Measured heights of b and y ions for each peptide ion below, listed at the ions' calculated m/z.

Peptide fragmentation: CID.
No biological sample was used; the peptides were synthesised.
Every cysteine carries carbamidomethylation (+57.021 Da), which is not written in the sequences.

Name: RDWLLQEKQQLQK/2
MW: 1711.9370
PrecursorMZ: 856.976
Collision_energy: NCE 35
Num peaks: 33
272.135 20 b2
275.171 4 y2
388.255 11 y3
451.259 1 y7(2+)
458.215 10 b3
471.246 1 b7(2+)
515.288 2 y8(2+)
516.314 13 y4
535.293 1 b8(2+)
571.299 44 b4
599.322 5 b9(2+)
628.372 7 y10(2+)
644.373 26 y5
663.352 13 b10(2+)
684.383 98 b5
719.894 24 b11(2+)
721.412 8 y11(2+)
772.468 35 y6
778.925 2 y12(2+)
783.923 78 b12(2+)
812.441 92 b6
901.510 22 y7
941.484 100 b7
1029.569 14 y8
1069.579 73 b8
1142.653 17 y9
1197.637 44 b9
1255.737 5 y10
1325.696 36 b10
1438.780 51 b11
1441.816 35 y11
1556.843 3 y12
1566.839 3 b12

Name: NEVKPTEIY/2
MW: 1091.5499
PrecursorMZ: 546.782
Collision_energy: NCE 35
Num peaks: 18
182.081 31 y1
244.093 20 b2
295.165 17 y2
343.161 23 b3
399.703 10 b7(2+)
424.208 1 y3
425.239 1 y7(2+)
456.245 65 b8(2+)
471.256 2 b4
489.761 1 y8(2+)
525.255 1 y4
622.308 9 y5
669.357 2 b6
750.403 28 y6
798.399 52 b7
849.472 54 y7
911.483 100 b8
978.514 1 y8

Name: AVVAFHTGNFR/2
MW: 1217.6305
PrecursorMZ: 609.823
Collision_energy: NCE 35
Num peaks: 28
171.113 1 b2
175.119 1 y1
270.181 17 b3
297.653 1 y5(2+)
313.176 6 b6(2+)
322.187 4 y2
341.218 14 b4
366.183 12 y6(2+)
392.211 1 b8(2+)
436.230 4 y3
439.717 16 y7(2+)
449.233 1 b9(2+)
475.236 36 y8(2+)
488.287 10 b5
493.252 29 y4
524.770 100 y9(2+)
574.304 10 y10(2+)
594.299 51 y5
625.346 14 b6
726.393 13 b7
731.358 88 y6
783.415 2 b8
878.427 54 y7
897.458 3 b9
949.464 35 y8
1044.526 5 b10
1048.532 13 y9
1147.601 1 y10